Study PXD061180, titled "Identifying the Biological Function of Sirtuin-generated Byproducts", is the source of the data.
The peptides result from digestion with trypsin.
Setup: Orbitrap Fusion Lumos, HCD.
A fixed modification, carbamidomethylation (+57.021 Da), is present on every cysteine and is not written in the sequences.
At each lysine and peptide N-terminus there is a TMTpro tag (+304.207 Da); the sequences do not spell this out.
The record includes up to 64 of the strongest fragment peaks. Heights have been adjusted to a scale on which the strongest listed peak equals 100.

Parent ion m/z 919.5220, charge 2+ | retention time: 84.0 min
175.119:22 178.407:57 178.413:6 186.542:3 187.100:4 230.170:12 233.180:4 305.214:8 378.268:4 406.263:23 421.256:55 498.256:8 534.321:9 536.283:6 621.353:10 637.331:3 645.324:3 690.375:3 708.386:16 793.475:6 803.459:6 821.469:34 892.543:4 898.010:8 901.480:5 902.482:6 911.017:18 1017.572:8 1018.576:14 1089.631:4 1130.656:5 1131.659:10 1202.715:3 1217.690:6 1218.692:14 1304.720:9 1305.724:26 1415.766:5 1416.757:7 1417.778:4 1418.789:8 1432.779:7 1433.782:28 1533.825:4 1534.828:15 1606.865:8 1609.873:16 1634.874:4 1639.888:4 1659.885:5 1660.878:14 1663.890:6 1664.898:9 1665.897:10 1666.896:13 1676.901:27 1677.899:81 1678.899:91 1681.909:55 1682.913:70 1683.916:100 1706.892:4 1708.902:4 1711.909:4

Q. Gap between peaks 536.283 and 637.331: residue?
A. The gap amounts to 101.048; the matching residue is threonine (T) at residue mass 101.048.

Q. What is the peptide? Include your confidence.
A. TQSSLVPALTDFVR
Confidence: 99%
Competing matches: none

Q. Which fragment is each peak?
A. y3 (421.256); b5 (821.469); b1 (406.263); y1 (175.119); b4 (708.386); b3 (621.353); b2 (534.321); y12 (1304.720); cleaved tag (305.214); internal PALTD (498.256); y13 (1432.779); y13-NH3 isotope (1416.757); b5-H2O (803.459); a5 (793.475); y11 (1217.690); y8-NH3 isotope (902.482); y4 (536.283); y8-NH3 (901.480); y10 (1130.656); y13-NH3 (1415.766); b11 (1417.778); a1 (378.268); internal PALTDF (645.324); b4-H2O (690.375); y5 (637.331)

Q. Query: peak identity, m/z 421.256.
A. You are looking at y3 at m/z 421.256, which corresponds to the last 3 residues (FVR), charge 1+.

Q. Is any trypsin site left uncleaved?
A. Count: 0.

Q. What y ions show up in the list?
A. y1, y3, y4, y5, y10, y11, y12 and y13.